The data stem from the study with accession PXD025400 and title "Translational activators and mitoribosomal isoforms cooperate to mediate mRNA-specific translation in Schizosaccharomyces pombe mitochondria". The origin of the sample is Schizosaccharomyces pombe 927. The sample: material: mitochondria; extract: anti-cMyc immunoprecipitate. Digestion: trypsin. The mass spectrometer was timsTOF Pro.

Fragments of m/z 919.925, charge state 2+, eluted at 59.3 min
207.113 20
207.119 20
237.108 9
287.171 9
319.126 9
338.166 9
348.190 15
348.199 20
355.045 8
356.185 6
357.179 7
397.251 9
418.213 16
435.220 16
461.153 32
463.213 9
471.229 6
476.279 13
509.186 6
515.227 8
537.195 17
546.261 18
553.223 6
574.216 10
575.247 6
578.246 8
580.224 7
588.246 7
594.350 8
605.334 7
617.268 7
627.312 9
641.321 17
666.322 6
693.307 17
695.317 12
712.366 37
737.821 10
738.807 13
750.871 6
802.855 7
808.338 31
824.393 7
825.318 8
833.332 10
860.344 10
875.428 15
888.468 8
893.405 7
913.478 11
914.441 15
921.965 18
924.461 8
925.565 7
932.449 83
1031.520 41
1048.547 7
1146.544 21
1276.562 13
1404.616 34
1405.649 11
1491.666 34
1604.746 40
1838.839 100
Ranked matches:
* AYISEEDVGYADEIHK: 0.99
PTMs: none | Explained intensity: 59% | Bond coverage: 10 of 15 | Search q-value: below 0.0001 | Protein: Uncharacterized protein C2H8.04 (SPCC2H8.04, Q9Y7R1) | Residues: 196-211 | Order not shown by the fragments: A1-Y2, D12-E13, I14-K16
Fragment annotation: [(397.251, "y3"), (641.321, "y5"), (712.366, "y6"), (875.428, "y7"), (932.449, "y8"), (1031.520, "y9"), (1146.544, "y10"), (1404.616, "y12"), (1491.666, "y13"), (1604.746, "y14"), (348.190, "b3"), (435.220, "b4"), (693.307, "b6"), (808.338, "b7"), (914.441, "y8-H2O"), (737.821, "y13-NH3(2+)"), (546.261, "b5-H2O"), (207.113, "a2"), (1838.839, "precursor"), (461.153, "int(SEED)")]